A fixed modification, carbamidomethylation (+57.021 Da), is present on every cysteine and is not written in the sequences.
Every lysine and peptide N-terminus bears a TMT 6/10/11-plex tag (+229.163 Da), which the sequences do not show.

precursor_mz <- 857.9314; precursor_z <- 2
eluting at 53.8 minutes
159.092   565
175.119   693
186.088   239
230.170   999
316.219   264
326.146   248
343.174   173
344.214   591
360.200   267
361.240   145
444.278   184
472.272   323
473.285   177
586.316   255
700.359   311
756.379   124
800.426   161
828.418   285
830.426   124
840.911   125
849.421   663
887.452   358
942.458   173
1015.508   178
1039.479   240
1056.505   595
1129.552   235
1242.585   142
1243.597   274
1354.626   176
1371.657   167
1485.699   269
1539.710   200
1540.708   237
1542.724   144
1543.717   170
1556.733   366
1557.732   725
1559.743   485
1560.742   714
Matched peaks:
159.092,immonium W
175.119,y1
186.088,internal QG
230.170,intact tag
316.219,a1
343.174,y3-NH3
344.214,b1
360.200,y3
444.278,a2
472.272,b2
473.285,y4
586.316,b3
700.359,b4
756.379,y6-NH3
800.426,a5
828.418,b5
830.426,y7
849.421,precursor-NH3(2+)
887.452,y8
942.458,b7
1015.508,y9
1039.479,b8-NH3
1056.505,b8
1129.552,y10
1242.585,b9
1243.597,y11
1354.626,y12-NH3
1371.657,y12
Ranking: {"NQNNQGGNWLGQR": 0.99}
Mods: only the fixed ones | Molecular formula: C68[13C]4H112N25[15N]O23 | Theoretical neutral mass: 1713.8498 Da | Precursor mass error: -0.9 ppm | Bonds covered: 11 of 12 | Taxon: Drosophila melanogaster | Order not fixed by the main ion series: G11-Q12

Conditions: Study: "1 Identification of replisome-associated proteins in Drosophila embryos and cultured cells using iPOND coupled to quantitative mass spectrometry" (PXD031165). Biological source: Drosophila melanogaster. The protease used was trypsin. Fragmentation = HCD.